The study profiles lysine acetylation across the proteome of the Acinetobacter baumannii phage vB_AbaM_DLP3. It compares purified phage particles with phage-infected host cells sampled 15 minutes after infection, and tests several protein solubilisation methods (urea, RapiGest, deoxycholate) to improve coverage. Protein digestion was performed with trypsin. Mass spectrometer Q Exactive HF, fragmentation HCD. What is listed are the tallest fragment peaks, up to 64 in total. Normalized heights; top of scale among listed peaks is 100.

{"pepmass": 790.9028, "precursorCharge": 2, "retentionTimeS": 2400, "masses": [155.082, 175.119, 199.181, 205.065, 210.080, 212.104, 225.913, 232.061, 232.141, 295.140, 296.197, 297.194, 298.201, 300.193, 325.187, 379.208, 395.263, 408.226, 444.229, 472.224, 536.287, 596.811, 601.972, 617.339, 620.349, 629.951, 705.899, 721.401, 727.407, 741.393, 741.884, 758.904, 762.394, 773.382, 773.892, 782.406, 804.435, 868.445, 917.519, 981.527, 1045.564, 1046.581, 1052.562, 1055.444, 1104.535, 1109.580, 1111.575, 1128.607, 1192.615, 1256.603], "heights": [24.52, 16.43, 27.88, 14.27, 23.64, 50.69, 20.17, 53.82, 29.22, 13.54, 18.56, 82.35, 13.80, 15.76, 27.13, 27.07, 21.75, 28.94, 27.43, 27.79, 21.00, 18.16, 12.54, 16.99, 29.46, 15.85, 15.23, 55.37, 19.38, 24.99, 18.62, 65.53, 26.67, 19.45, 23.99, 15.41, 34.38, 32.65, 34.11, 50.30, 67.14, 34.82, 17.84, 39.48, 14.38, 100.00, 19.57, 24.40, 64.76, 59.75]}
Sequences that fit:
  GPGLM[+15.9949]GALM[+15.9949]TGALFGR (prob. 99%)
Elemental formula: C68H113N19O20S2 | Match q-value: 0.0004 | Observed mass: 1579.791 Da
Identified fragments:
mz,ion
175.119,y1
232.141,y2
379.208,y3
620.349,y6
721.401,y7
868.445,y8
981.527,y9
1052.562,y10
1109.580,y11
1256.603,y12
762.394,y15++
155.082,b2
212.104,b3
325.187,b4
472.224,b5
804.435,y8-CH4SO
917.519,y9-CH4SO
1192.615,y12-CH4SO
408.226,b5-CH4SO
536.287,b7-CH4SO
297.194,a4
444.229,a5
758.904,parent-CH4SO++